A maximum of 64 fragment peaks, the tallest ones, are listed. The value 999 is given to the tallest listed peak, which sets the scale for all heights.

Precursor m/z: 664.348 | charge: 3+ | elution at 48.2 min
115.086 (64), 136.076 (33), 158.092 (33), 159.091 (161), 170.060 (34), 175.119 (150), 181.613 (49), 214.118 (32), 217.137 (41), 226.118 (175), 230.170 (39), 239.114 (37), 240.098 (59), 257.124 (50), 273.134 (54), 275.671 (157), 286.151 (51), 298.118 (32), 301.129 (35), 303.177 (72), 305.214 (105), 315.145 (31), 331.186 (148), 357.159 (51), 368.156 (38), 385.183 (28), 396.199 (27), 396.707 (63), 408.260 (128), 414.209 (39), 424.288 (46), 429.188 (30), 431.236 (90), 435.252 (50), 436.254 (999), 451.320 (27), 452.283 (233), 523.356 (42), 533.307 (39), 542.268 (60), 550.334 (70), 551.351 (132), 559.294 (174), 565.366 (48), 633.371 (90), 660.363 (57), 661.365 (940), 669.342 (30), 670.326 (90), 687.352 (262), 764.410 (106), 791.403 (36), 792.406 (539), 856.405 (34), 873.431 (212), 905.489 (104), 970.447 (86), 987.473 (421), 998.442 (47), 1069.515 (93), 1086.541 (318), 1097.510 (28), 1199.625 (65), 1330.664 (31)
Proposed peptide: [TMTpro]-MPQMIVNWQQQQR
Conf.: 0.99
Mods: a TMTpro tag on the N-terminus | Molecular formula: C80[13C]7H140N24[15N]2O23S2 | Theoretical neutral mass: 1990.0202 Da | Bond coverage: 12 of 12 | Source protein: Large ribosomal subunit protein mL64 (GADD45GIP1, Q8TAE8) | Residues: 128-140 | Organism: Homo sapiens | Order not fixed by the main ion series: none
What each peak is: 158.09 -> y1-NH3 | 159.09 -> W immonium | 175.12 -> y1 | 214.12 -> VN internal | 226.12 -> PQ internal | 257.12 -> QQ internal | 273.13 -> NW-CO internal | 286.15 -> y2-NH3 | 301.13 -> NW internal | 303.18 -> y2 | 305.21 -> whole tag | 315.15 -> WQ internal | 357.16 -> PQM internal | 385.18 -> QQQ internal | 408.26 -> a1 | 414.21 -> y3-NH3 | 429.19 -> NWQ internal | 431.24 -> y3 | 436.25 -> b1 | 533.31 -> b2 | 542.27 -> y4-NH3 | 559.29 -> y4 | 633.37 -> a3 | 661.37 -> b3 | 670.33 -> y5-NH3 | 687.35 -> y5 | 764.41 -> a4 | 792.41 -> b4 | 856.41 -> y6-NH3 | 873.43 -> y6 | 905.49 -> b5 | 970.45 -> y7-NH3 | 987.47 -> y7 | 1069.52 -> y8-NH3 | 1086.54 -> y8 | 1199.63 -> y9 | 1330.66 -> y10

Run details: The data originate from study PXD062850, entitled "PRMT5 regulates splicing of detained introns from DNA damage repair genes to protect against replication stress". Source organism: Homo sapiens. Enzyme: trypsin. The spectra come from Orbitrap Eclipse, and fragmentation was by HCD.